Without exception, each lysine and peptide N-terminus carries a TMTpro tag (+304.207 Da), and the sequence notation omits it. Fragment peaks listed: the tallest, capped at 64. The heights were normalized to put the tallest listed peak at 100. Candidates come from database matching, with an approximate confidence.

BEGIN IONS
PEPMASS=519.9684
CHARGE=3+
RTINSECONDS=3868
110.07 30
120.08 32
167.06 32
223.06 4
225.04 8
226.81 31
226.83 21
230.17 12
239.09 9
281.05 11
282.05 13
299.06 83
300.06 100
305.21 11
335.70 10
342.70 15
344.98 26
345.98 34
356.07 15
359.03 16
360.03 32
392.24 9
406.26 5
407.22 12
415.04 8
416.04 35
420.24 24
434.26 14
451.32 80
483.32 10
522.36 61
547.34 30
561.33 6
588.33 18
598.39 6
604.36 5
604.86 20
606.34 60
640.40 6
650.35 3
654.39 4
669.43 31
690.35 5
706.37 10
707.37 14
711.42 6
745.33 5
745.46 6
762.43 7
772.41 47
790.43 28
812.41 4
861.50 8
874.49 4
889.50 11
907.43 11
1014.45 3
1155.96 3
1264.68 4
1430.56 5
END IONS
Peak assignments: 451.32 y1 +K | 598.39 y2 +F | 745.46 y3 +F | 874.49 y4 +E | 434.26 b1 +E | 547.34 b2 +I | 342.70 b3²⁺ +H | 407.22 b4²⁺ +E | 406.26 a1 | 110.07 imm H | 120.08 imm F | 305.21 whole tag
Sequences that fit:
* EIHEFFK: 99%
Modifications: only the fixed ones
Formula: C62[13C]14H114N12[15N]4O18
Monoisotopic mass: 1556.8848 Da
Mass error: -0.9 ppm
Intensity explained: 21%
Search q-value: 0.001
Source protein: Exonuclease (B9G79_03145, A0A1Z3N582)
Precursor neutral mass: 1556.883 Da
Residues the ladder does not order: none

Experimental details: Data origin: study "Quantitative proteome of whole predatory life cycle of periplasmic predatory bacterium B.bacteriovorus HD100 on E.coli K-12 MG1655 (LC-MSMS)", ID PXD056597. The biological source of the sample is Bdellovibrio bacteriovorus HD100. Protease for the digest: trypsin. Instrument: Orbitrap Fusion Lumos.